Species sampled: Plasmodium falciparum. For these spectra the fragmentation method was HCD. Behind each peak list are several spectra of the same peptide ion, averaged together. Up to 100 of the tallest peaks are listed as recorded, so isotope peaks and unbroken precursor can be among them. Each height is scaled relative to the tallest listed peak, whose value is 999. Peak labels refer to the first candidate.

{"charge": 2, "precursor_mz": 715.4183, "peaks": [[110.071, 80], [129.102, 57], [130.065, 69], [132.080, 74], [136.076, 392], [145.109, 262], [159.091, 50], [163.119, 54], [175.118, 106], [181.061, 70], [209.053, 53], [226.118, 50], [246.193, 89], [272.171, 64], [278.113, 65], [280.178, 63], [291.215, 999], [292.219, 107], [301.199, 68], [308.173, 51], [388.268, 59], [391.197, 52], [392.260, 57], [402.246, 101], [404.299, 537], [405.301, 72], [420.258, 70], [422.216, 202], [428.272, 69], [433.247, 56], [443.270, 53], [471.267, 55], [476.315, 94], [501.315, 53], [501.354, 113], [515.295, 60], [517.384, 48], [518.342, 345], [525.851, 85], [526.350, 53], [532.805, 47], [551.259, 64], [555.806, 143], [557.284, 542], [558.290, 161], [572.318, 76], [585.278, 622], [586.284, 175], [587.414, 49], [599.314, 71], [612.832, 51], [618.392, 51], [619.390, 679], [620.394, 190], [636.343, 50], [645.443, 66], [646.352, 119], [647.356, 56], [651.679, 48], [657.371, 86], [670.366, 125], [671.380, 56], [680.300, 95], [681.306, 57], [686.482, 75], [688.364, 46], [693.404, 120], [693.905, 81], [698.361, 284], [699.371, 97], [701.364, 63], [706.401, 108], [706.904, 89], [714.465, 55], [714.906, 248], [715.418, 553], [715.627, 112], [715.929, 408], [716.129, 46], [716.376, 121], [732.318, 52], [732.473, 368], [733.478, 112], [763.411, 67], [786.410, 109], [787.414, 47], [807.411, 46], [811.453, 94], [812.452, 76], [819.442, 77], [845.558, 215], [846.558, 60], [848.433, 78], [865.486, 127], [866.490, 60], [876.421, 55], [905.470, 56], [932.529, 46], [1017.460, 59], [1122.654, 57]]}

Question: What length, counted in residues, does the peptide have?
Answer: 9 residues.

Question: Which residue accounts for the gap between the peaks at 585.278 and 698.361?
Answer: The distance between the peaks is 113.083, which fits the residue mass of leucine or isoleucine (L/I), 113.084.

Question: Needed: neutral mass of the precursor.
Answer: A neutral mass of 1428.822 Da follows from (m/z − 1.00728) × 2.

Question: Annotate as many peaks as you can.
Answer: 291.215 (y1) | 404.299 (y2) | 518.342 (y3) | 619.390 (y4) | 732.473 (y5) | 845.558 (y6) | 1122.654 (y8) | 308.173 (b1) | 422.216 (b2) | 585.278 (b3) | 698.361 (b4) | 811.453 (b5) | 501.315 (y3-NH3) | 280.178 (a1) | 557.284 (a3) | 670.366 (a4) | 715.418 (precursor++) | 278.113 (internal-NY) | 391.197 (internal-NYL) | 136.076 (immonium Y) | 145.109 (intact tag) | 292.219 (y1 M+1) | 405.301 (y2 M+1) | 558.290 (a3 M+1) | 586.284 (b3 M+1) | 620.394 (y4 M+1) | 671.380 (a4 M+1) | 699.371 (b4 M+1) | 715.929 (precursor++ M+1) | 733.478 (y5 M+1) | 812.452 (b5 M+1) | 846.558 (y6 M+1)

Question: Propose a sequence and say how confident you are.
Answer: (+144.10)-YNYLLTNIK(+144.10)
P(correct): 99%

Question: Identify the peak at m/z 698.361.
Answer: The signal at m/z 698.361 corresponds to b4, namely the first 4 residues (YNYL), charge 1+.

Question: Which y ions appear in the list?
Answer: y1, y2, y3, y4, y5, y6 and y8.

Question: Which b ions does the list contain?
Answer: b1, b2, b3, b4 and b5.